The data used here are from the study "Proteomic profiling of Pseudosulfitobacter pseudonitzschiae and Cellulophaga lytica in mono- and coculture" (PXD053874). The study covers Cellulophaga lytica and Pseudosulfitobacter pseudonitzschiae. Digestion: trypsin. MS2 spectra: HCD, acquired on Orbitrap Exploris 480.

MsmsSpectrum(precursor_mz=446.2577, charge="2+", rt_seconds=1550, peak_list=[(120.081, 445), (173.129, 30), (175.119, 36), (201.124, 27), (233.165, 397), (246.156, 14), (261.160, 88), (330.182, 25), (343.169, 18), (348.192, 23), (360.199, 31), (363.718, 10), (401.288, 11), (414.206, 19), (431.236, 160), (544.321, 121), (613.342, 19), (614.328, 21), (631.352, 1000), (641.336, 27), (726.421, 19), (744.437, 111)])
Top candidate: FLSLANAR
Chance of being right: 0.99
Alternative assignments: -
Mods: none | Chemical formula: C40H66N12O11 | Calculated monoisotopic mass: 890.4974 Da | Bonds covered: 7 of 7 | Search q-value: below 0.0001 | Protein's organism: Cellulophaga lytica
Fragment assignments: F immonium 120.081, internal LS-CO 173.129, y1 175.119, internal LS 201.124, a2 233.165, y2 246.156, b2 261.160, b3-H2O 330.182, y3-NH3 343.169, b3 348.192, y3 360.199, y7-H2O^2 363.718, y4-NH3 414.206, y4 431.236, y5 544.321, y6-H2O 613.342, y6-NH3 614.328, y6 631.352, y7-H2O 726.421, y7 744.437